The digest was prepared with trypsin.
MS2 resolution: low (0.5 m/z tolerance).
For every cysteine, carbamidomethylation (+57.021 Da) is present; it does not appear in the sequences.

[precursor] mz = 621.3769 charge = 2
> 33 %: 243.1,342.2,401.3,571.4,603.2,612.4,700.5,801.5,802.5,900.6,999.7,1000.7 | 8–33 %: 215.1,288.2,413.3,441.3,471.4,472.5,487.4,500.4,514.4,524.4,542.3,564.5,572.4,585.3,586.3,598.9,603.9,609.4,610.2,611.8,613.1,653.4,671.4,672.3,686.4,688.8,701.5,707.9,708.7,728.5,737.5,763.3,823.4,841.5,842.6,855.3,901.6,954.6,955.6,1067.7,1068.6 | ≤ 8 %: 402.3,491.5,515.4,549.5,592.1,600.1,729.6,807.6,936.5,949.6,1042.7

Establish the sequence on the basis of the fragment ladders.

Given a precursor m/z of 621.3769 and a charge of 2+, the neutral mass equals 1240.739 Da.

y ions read from the C-terminal end; the starting point is water plus a proton (19.018):
y2 288.2: +269.2 = a gap, perhaps L/I + R
y3 401.3: +113.1 = L/I
y4 514.4: +113.1 = L/I
y5 571.4: +57.0 = G
y6 700.5: +129.1 = E
y7 801.5: +101.0 = T
y8 900.6: +99.1 = V
y9 999.7: +99.1 = V
From the end of the y ladder to the whole peptide (MH+): 242.0 = a gap, perhaps E + L/I, or K/Q + N

With a proton (1.007) as the starting point, the b ladder from the N-terminus reads:
b2 243.1: +242.1 = a gap, perhaps E + L/I, or K/Q + N
b3 342.2: +99.1 = V
b4 441.3: +99.1 = V
b5 542.3: +101.0 = T
b6 671.4: +129.1 = E
b7 728.5: +57.1 = G
b8 841.5: +113.0 = L/I
b9 954.6: +113.1 = L/I
b10 1067.7: +113.1 = L/I
From the end of the b ladder to the whole peptide (MH+, less water): 156.0 = R

That gives [242.1]VVTEGLLLR; these steps do not settle the rest. L stands for leucine or isoleucine, which have the same mass.

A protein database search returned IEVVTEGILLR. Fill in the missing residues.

- IE: calculated 242.127, observed 242.1
The peptide's calculated mass is 1240.739 Da.

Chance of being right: 99%
Matched peaks: a2 215.1 | b2 243.1 | y2 288.2 | b3 342.2 | y3 401.3 | y3 isotope 402.3 | a4 413.3 | b4 441.3 | y9-H2O(2+) 491.5 | y9(2+) 500.4 | y4 514.4 | y4 isotope 515.4 | b5-H2O 524.4 | b5 542.3 | y5 571.4 | y5 isotope 572.4 | precursor-H2O(2+) 612.4 | b6-H2O 653.4 | b6 671.4 | b6 isotope 672.3 | y6 700.5 | y6 isotope 701.5 | b7 728.5 | y7 801.5 | y7 isotope 802.5 | b8-H2O 823.4 | b8 841.5 | b8 isotope 842.6 | y8 900.6 | y8 isotope 901.6 | b9-H2O 936.5 | b9 954.6 | b9 isotope 955.6 | y9 999.7 | y9 isotope 1000.7 | b10 1067.7 | b10 isotope 1068.6